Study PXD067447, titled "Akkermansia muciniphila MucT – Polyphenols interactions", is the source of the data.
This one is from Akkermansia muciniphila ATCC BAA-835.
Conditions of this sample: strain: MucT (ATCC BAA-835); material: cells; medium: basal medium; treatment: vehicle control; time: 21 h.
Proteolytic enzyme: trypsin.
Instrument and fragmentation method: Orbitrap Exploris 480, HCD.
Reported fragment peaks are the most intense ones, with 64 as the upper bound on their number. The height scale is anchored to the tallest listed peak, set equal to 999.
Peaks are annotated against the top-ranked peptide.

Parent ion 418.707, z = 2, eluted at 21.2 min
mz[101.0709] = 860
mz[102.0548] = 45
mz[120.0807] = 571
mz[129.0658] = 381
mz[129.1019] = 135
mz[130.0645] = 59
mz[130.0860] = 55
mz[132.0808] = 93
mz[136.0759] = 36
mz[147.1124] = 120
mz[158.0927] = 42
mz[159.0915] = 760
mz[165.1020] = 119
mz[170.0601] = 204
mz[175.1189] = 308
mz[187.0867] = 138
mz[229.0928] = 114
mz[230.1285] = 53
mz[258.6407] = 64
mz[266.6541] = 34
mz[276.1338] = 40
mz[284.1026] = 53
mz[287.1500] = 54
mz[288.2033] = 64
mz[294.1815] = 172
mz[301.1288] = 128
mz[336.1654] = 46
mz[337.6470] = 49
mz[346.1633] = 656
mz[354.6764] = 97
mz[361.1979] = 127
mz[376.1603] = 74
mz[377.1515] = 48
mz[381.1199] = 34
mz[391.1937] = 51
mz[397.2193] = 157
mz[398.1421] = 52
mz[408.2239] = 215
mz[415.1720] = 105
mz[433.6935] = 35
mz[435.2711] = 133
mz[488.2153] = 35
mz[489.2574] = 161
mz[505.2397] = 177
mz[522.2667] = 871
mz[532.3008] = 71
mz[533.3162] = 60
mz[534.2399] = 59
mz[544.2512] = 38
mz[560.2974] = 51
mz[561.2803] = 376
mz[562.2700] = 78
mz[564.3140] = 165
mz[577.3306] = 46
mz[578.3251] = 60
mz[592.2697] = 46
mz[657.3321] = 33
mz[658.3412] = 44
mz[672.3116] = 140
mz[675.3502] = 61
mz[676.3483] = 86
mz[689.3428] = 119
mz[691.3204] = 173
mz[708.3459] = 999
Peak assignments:
147.1124	y_1
294.1815	y_2
408.2239	y_3
522.2667	y_4
708.3459	y_5
354.6764	y_5^2
129.0658	b_2
129.1019	y_1-18
130.0860	y_1-17
391.1937	y_3-17
505.2397	y_4-17
691.3204	y_5-17
346.1633	y_5-17^2
101.0709	a_2
287.1500	a_3
229.0928	internal NN
301.1288	internal WN
376.1603	internal NNF
415.1720	internal WNN
120.0807	Imm-F
159.0915	Imm-W
Potential peptides: {"GAWNNFK": "near certain"}
Modifications: none
Share of listed intensity explained: 64%
Bond coverage: 5 of 6
Precursor neutral mass: 835.399 Da
Residues the ladder does not order: G1-A2
Likely co-fragmented peptide: FRANAQEFIR, charge 3, m/z 417.89; its peaks: y_1 175.1189, y_2 288.2033, y_3 435.2711, b_4 489.2574, b_5 560.2974, y_4 564.3140